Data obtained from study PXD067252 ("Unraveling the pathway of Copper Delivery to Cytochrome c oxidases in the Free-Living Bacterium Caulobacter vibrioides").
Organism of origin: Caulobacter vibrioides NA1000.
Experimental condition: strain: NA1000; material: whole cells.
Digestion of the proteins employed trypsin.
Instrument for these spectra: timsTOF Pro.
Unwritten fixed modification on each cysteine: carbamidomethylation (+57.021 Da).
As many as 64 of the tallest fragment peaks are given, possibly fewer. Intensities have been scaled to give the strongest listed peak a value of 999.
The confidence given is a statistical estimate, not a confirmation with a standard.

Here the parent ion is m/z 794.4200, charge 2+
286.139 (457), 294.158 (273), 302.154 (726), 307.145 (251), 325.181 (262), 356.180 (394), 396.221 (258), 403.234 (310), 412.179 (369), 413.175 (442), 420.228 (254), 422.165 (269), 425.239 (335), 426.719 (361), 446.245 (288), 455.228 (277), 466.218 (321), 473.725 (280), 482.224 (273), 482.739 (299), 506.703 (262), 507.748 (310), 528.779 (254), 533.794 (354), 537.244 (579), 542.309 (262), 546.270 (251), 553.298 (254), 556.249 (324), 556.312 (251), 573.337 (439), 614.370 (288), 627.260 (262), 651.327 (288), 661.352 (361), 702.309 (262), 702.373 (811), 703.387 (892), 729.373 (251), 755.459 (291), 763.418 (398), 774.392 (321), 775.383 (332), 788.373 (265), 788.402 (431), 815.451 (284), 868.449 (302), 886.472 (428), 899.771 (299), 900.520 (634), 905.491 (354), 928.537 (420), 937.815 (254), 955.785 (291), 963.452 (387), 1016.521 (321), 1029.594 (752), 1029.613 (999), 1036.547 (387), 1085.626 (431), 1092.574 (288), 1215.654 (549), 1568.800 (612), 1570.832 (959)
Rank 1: MVAAGETLIEVALDR (prob. 0.99)
Mods: none
Theoretical neutral mass: 1586.8338 Da
Precursor error: -5.3 ppm
Bond coverage: 8 of 14
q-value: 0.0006
From protein: Triphosphate tunnel metalloenzyme family protein (CCNA_03637, A0A0H3CDM4)
Protein's organism: Caulobacter vibrioides
Stretches of unproven order: M1-A3, G5-E6, V11-A12, L13-R15
Annotated peaks:
286.139 457 none
294.158 273 none
302.154 726 b3
307.145 251 none
325.181 262 none
356.180 394 none
396.221 258 none
403.234 310 y3
412.179 369 none
413.175 442 none
420.228 254 none
422.165 269 none
425.239 335 none
426.719 361 none
446.245 288 none
455.228 277 none
466.218 321 none
473.725 280 none
482.224 273 none
482.739 299 none
506.703 262 none
507.748 310 none
528.779 254 none
533.794 354 none
537.244 579 none
542.309 262 none
546.270 251 none
553.298 254 none
556.249 324 none
556.312 251 y5-NH3
573.337 439 y5
614.370 288 none
627.260 262 none
651.327 288 none
661.352 361 none
702.309 262 none
702.373 811 y6
703.387 892 none
729.373 251 none
755.459 291 none
763.418 398 none
774.392 321 none
775.383 332 none
788.373 265 none
788.402 431 none
815.451 284 y7
868.449 302 b9-H2O
886.472 428 b9
899.771 299 none
900.520 634 none
905.491 354 none
928.537 420 y8
937.815 254 none
955.785 291 none
963.452 387 none
1016.521 321 none
1029.594 752 y9
1029.613 999 none
1036.547 387 none
1085.626 431 none
1092.574 288 none
1215.654 549 y11
1568.800 612 none
1570.832 959 none